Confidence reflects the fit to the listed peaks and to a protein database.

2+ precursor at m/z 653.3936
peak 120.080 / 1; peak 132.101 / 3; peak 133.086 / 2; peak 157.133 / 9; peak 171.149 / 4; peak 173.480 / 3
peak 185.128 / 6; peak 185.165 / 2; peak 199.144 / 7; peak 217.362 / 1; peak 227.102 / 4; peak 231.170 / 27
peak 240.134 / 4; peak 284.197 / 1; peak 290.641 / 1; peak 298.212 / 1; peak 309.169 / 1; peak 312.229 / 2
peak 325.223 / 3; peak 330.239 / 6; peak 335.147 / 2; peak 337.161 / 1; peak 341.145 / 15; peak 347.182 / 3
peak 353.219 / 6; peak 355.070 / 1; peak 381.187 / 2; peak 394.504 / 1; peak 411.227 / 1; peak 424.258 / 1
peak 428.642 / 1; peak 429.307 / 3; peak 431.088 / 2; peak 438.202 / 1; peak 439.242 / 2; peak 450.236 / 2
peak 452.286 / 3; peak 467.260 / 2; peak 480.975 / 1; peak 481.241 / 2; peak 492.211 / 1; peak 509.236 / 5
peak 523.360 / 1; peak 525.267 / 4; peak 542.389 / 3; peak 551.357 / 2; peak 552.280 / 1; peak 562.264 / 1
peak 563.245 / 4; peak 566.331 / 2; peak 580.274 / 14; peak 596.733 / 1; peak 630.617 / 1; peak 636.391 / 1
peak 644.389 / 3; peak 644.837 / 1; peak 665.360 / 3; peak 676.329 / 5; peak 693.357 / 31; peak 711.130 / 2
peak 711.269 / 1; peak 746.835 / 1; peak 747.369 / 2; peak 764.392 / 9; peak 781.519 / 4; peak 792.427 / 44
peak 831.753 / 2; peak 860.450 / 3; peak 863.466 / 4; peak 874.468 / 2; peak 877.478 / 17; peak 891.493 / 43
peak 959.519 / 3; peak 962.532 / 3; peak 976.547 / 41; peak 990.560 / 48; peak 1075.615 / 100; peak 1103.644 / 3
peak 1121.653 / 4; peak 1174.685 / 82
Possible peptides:
1. ALPENPAALVVVL: 99%
PTMs: none
Molecular formula: C61H104N14O17
Precursor mass error: +1.7 ppm
Backbone bonds with an ion: 9 of 12
Source protein: C-type mannose receptor 2 (MRC2, Q9UBG0)
Residues: 1407-1419
Protein's organism: Homo sapiens
Observed mass: 1304.773 Da
Residues the ladder does not order: A1-L2, P3-E4, P6-A7
Ions assigned: 132.101 is y1; 157.133 is a2; 171.149 is int VV-CO; 185.128 is b2; 199.144 is int VV; 227.102 is int PE; 231.170 is y2; 240.134 is int PAA; 284.197 is int ALV; 298.212 is int VVV; 312.229 is y3-H2O; 330.239 is y3; 341.145 is int PEN; 353.219 is int PAAL; 411.227 is b4; 429.307 is y4; 438.202 is int PENP; 452.286 is int PAALV; 509.236 is int PENPA; 525.267 is b5; 542.389 is y5; 551.357 is int PAALVV; 580.274 is int PENPAA; 644.389 is parent-H2O^2; 665.360 is a7; 676.329 is b7-NH3; 693.357 is b7; 747.369 is b8-NH3; 764.392 is b8; 781.519 is y8; 860.450 is b9-NH3; 877.478 is b9; 959.519 is b10-NH3; 976.547 is b10; 1075.615 is b11; 1103.644 is y11-H2O; 1121.653 is y11; 1174.685 is b12

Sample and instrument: Sample source (organism): Homo sapiens. Experimental condition: run type: fraction series; strain: SK-N-MC expressing HLA-A*02:01; material: cells; health: Ewing sarcoma; treatment: untreated; extract: HLA class I peptides (bb7.2 immunoprecipitation); fraction: 2. A protease was not used on the sample before the peptides were measured. What were the spectra measured on? Orbitrap Fusion.